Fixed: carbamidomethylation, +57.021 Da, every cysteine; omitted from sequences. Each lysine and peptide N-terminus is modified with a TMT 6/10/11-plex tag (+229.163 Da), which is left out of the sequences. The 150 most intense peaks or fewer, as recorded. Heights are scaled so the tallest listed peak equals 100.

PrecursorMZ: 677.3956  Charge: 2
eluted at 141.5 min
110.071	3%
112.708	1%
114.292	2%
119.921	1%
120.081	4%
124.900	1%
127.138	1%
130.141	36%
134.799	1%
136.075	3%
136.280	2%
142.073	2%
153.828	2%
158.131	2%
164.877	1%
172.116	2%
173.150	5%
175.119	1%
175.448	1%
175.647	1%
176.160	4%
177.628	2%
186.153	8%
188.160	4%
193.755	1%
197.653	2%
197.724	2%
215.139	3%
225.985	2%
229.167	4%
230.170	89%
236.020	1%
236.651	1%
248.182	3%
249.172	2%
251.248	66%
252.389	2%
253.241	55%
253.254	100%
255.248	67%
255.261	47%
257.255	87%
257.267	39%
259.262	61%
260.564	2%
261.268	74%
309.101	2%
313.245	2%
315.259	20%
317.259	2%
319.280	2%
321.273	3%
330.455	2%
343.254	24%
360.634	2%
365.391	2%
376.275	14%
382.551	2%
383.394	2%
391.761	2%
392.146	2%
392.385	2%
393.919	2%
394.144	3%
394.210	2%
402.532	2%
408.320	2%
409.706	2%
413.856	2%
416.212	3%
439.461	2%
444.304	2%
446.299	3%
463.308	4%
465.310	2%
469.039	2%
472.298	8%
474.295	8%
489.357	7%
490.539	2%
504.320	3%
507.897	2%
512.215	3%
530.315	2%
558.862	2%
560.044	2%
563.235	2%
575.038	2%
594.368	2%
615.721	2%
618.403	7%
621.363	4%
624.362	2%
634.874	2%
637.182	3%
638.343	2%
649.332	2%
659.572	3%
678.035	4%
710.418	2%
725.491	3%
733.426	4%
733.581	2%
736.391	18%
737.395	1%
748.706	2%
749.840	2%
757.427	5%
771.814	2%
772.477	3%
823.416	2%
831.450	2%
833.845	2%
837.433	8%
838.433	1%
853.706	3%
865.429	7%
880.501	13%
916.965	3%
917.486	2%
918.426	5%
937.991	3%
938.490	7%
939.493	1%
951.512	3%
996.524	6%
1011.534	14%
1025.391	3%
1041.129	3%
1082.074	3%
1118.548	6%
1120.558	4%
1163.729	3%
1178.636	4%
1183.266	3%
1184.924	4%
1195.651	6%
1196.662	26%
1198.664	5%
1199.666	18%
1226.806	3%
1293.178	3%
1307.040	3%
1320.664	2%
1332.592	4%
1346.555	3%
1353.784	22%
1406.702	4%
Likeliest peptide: LMFDELK
Match confidence: highly likely, 90%
Modified residues: only the fixed ones
Formula: C57[13C]8H106N10[15N]2O16S
Calculated mass: 1352.7780 Da
Precursor mass error: -1.0 ppm
Explained intensity: 24%
Cleavages seen: 6 of 6
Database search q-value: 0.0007
Neutral mass: 1352.777 Da
Residues whose order the peaks leave open: none
Matched peaks: 120.08 (imm. F), 127.14 (tag reporter), 130.14 (tag reporter), 230.17 (cleaved tag), 315.26 (a1), 343.25 (b1), 376.28 (y1), 446.30 (a2), 474.30 (b2), 489.36 (y2), 618.40 (y3), 621.36 (b3), 733.43 (y4), 736.39 (b4), 737.40 (b4 isotope), 837.43 (a5), 838.43 (a5 isotope), 865.43 (b5), 880.50 (y5), 1011.53 (y6), 1353.78 (precursor)

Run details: The sample derives from Mytilus galloprovincialis. Experimental condition: material: oocytes; multiplexed conditions: seawater control, DMSO 1.5 M, ethylene glycol 1.5 M, each cryoprotectant with flash freezing or monitored slow freezing; fraction: 5. Proteolytic enzyme: trypsin. MS/MS acquired on LTQ Orbitrap Elite.